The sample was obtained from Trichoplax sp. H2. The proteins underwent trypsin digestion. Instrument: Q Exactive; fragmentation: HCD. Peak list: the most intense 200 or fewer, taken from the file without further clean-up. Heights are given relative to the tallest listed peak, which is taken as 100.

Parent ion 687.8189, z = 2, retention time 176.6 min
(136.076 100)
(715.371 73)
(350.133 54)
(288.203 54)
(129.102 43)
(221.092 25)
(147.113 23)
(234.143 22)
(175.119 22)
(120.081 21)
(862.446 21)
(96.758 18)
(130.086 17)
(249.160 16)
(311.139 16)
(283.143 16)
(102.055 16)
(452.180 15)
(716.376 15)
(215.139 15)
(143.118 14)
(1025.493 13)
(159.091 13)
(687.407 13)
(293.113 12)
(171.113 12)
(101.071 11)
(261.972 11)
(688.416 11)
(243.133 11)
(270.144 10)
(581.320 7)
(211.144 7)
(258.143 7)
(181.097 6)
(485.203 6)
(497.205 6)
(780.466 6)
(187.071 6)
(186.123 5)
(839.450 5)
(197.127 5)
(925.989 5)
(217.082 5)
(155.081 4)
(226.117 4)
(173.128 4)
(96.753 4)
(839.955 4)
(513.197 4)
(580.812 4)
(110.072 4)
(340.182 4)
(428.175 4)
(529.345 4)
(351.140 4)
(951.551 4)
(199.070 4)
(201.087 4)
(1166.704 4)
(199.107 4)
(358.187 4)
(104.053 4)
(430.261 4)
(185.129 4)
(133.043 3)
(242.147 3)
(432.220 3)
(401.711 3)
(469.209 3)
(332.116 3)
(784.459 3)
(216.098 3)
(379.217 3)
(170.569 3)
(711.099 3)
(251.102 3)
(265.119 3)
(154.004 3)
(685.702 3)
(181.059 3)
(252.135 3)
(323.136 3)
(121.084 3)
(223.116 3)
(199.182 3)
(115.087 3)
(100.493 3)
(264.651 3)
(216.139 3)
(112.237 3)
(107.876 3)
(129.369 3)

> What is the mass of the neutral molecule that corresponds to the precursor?
Multiplying (m/z − 1.00728) by 2 gives a neutral mass of 1373.623 Da.

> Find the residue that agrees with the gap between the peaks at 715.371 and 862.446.
The observed gap, 147.075, agrees with the residue mass of phenylalanine (F), 147.068.

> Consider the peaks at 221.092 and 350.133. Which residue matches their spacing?
The observed gap, 129.041, agrees with the residue mass of glutamate (E), 129.043.

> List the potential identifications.
YGEYFPGTGDIR, high, 99%

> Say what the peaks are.
| m/z | ion |
|---|---|
| 175.119 | y1 |
| 288.203 | y2 |
| 715.371 | y7 |
| 358.187 | y7(2+) |
| 862.446 | y8 |
| 221.092 | b2 |
| 350.133 | b3 |
| 513.197 | b4 |
| 485.203 | a4 |
| 155.081 | internal PG |
| 187.071 | internal GE |
| 216.098 | internal GTG |
| 265.119 | internal EY-CO |
| 283.143 | internal YF-CO |
| 293.113 | internal EY |
| 311.139 | internal YF |
| 428.175 | internal PGTGD |
| 497.205 | internal GEYF |
| 102.055 | immonium E |
| 120.081 | immonium F |
| 136.076 | immonium Y |
| 121.084 | immonium F isotope |
| 351.140 | b3 isotope |
| 716.376 | y7 isotope |

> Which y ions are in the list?
y1, y2, y7 and y8.

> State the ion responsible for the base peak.
The peak at m/z 136.076 belongs to immonium Y, i.e. the immonium ion of tyrosine.

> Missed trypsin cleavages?
Zero.